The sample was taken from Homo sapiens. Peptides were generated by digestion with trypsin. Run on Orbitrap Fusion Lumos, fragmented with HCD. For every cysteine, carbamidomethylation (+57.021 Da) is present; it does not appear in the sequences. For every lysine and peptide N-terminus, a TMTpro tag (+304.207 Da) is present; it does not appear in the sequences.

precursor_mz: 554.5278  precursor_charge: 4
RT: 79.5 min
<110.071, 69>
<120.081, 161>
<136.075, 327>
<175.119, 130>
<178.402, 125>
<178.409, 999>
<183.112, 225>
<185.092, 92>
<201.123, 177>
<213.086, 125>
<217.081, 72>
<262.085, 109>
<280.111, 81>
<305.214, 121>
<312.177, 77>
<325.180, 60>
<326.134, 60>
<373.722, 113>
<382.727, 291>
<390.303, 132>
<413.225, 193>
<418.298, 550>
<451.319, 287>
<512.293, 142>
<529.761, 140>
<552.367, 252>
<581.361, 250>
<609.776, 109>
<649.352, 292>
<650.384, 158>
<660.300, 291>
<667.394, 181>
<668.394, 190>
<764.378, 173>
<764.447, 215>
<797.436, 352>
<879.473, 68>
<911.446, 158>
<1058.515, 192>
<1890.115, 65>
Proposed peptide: IYSEVTCFFDHVTHR
Match confidence: 99%
PTMs: only the fixed ones | Elemental formula: C94[13C]7H148N24[15N]2O28S | Calculated monoisotopic mass: 2214.0853 Da | Error: -1.4 ppm | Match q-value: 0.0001 | Protein: Alpha-mannosidase 2 (MAN2A1, Q16706) | Taxon: Homo sapiens | Neutral mass: 2214.082 Da | Stretches of unproven order: none
Annotation: 110.071 = immonium H, 120.081 = immonium F, 136.075 = immonium Y, 175.119 = y1+, 183.112 = internal VT-H2O, 201.123 = internal VT, 217.081 = internal SE, 262.085 = internal TC, 305.214 = cleaved tag, 312.177 = y2+, 325.180 = y5++, 390.303 = a1+, 413.225 = y3+, 418.298 = b1+, 512.293 = y4+, 529.761 = y8++, 581.361 = b2+, 609.776 = y9++, 649.352 = y5+, 650.384 = b3-H2O+, 660.300 = y10++, 668.394 = b3+, 764.378 = y6+, 797.436 = b4+, 911.446 = y7+, 1058.515 = y8+